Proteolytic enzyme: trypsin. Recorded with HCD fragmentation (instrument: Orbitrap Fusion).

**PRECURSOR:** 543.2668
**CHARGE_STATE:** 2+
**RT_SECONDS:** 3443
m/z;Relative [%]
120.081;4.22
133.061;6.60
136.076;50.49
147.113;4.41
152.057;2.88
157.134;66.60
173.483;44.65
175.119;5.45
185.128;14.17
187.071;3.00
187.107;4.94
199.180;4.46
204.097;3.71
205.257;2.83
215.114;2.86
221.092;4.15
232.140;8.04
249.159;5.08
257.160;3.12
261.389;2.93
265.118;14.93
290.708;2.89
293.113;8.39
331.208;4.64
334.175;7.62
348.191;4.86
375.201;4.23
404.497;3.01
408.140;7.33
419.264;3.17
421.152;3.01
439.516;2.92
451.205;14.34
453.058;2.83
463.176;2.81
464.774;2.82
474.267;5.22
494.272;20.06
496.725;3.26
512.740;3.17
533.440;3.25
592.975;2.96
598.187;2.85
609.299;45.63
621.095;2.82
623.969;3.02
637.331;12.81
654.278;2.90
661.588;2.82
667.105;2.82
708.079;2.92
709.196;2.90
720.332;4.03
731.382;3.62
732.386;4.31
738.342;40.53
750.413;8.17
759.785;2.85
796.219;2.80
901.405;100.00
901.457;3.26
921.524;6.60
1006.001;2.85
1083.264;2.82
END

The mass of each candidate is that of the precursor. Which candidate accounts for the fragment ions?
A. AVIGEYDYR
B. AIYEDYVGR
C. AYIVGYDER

B, AIYEDYVGR. Matches (b and y ions) = 1 for A, 10 for B and 3 for C.

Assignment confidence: 0.99
Peaks accounted for:
175.119: y1
232.140: y2
331.208: y3
494.272: y4
609.299: y5
738.342: y6
901.405: y7
451.205: y7++
185.128: b2
348.191: b3
215.114: y2-NH3
720.332: y6-H2O
157.134: a2
265.118: int YE-CO
293.113: int YE
408.140: int YED
136.076: imm(Y)
Another precursor seems to contribute: YGIIYAGAQK, charge 2, m/z 542.30; its peaks: y1 147.113, b2 221.092, b3 334.175, y5 474.267, y6 637.331, y7 750.413